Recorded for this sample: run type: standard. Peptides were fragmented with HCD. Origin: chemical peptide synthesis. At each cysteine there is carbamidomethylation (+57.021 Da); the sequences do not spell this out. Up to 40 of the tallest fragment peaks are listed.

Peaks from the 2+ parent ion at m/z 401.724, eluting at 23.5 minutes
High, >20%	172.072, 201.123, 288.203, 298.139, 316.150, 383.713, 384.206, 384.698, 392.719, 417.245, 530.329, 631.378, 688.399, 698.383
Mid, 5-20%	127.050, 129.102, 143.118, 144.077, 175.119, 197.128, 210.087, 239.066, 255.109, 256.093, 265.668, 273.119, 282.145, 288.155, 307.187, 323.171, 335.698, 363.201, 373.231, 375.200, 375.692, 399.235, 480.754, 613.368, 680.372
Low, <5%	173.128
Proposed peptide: NGTLEIR
Confidence: 0.99
Modified residues: none | Calculated monoisotopic mass: 801.4345 Da | Precursor neutral mass: 801.433 Da | Order not shown by the fragments: none
Fragment matches: 144.08 a2+, 172.07 b2+, 175.12 y1+, 255.11 b3-H2O+, 256.09 b3-NH3+, 265.67 y4++, 273.12 b3+, 288.20 y2+, 307.19 y5-H2O++, 335.70 y6-H2O++, 392.72 precursor-H2O++, 399.24 y3-H2O+, 417.25 y3+, 530.33 y4+, 613.37 y5-H2O+, 631.38 y5+, 688.40 y6+